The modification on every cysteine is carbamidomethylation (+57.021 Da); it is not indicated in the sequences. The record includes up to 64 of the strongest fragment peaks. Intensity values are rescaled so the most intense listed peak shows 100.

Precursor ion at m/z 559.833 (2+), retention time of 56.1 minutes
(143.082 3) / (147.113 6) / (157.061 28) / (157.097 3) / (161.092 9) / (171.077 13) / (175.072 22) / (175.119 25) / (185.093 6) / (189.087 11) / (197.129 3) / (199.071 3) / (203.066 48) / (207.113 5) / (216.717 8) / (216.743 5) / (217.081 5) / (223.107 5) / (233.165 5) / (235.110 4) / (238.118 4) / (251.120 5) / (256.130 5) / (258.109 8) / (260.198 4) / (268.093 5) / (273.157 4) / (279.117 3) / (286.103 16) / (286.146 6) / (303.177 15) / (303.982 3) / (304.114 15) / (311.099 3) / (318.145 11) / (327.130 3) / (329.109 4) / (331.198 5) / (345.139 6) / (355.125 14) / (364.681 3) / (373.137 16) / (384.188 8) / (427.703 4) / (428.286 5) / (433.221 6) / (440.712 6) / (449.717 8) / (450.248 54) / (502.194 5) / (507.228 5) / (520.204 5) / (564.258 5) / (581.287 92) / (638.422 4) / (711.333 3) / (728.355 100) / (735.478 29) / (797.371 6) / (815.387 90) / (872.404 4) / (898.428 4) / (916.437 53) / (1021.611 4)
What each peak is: y1+ = 147.113 | y2+ = 260.198 | y4+ = 428.286 | y6+ = 638.422 | y7+ = 735.478 | y10+ = 1021.611 | b2+ = 185.093 | b3+ = 256.130 | b4+ = 384.188 | b3-H2O+ = 238.118 | a2+ = 157.097
Shortlist:
  PSAQPPLPALK (prob. 0.90)
Mods: none
Molecular formula: C52H87N13O14
Theoretical neutral mass: 1117.6495 Da
Matched intensity: 9%
Taxon: Bos taurus
Observed mass: 1117.651 Da
Order taken from the database: P6-L7, P8-A9

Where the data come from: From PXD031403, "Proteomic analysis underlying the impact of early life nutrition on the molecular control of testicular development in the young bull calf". Taxon: Bos taurus. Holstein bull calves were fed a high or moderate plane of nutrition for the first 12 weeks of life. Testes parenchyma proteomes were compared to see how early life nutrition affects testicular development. Sample conditions: material: testes parenchyma. Enzyme used for proteolysis: trypsin. Fragmentation by HCD; spectra measured on Q Exactive.